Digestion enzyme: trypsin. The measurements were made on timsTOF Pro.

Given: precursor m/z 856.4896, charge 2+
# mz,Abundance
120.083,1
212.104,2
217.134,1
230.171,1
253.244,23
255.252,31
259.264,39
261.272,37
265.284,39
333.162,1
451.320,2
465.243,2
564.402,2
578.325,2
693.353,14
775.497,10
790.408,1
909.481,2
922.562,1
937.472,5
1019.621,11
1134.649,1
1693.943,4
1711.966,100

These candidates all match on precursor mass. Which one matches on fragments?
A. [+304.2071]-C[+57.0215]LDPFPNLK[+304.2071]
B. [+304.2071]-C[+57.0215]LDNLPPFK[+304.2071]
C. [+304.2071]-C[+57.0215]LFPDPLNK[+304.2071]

A, which is [+304.2071]-C[+57.0215]LDPFPNLK[+304.2071].

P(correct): 0.99
Fragment annotation: 451.320 = y1+, 564.402 = y2+, 775.497 = y4+, 922.562 = y5+, 1019.621 = y6+, 1134.649 = y7+, 465.243 = b1+, 578.325 = b2+, 693.353 = b3+, 790.408 = b4+, 937.472 = b5+, 909.481 = a5+, 1711.966 = prec+, 120.083 = imm(F)